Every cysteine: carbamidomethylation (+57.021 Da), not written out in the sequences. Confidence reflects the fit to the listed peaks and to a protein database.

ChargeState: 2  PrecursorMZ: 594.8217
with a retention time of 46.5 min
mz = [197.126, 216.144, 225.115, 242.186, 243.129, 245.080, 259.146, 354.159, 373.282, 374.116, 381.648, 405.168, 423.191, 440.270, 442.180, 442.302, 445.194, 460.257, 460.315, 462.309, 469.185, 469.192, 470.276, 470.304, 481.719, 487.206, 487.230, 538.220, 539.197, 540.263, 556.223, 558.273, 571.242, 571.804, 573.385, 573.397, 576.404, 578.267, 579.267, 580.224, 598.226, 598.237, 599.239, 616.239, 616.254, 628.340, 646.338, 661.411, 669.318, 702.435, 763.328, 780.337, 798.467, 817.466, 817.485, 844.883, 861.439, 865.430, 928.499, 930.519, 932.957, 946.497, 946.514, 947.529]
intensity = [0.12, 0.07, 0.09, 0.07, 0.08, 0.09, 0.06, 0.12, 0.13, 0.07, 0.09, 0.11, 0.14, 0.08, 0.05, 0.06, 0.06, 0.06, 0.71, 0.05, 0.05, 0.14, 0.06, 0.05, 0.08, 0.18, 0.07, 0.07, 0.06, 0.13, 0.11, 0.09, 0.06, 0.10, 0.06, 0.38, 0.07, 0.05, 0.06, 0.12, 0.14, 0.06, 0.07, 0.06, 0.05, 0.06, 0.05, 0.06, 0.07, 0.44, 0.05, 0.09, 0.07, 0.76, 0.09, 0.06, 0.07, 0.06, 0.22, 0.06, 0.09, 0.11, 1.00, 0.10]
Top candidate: ELEDEISILK, 99%
Theoretical neutral mass: 1187.6285 Da
Error: +0.3 ppm
Explained intensity: 52%
Cleavages seen: 6 of 9
Organism: Candidatus Lokiarchaeum
Fragment matches: {"y_3": 373.282, "y_4": 460.315, "y_5": 573.397, "y_6": 702.435, "y_7": 817.466, "y_8": 946.514, "b_4": 487.206, "b_5": 616.239, "y_2-H2O": 242.186, "y_4-H2O": 442.302, "y_8-H2O": 928.499, "b_4-H2O": 469.192, "b_5-H2O": 598.237, "int(DEIS)": 445.194}

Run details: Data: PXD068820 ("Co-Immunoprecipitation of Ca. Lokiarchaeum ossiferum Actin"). organism=Candidatus Lokiarchaeum ossiferum. The peptides result from digestion with trypsin. Instrument = timsTOF HT.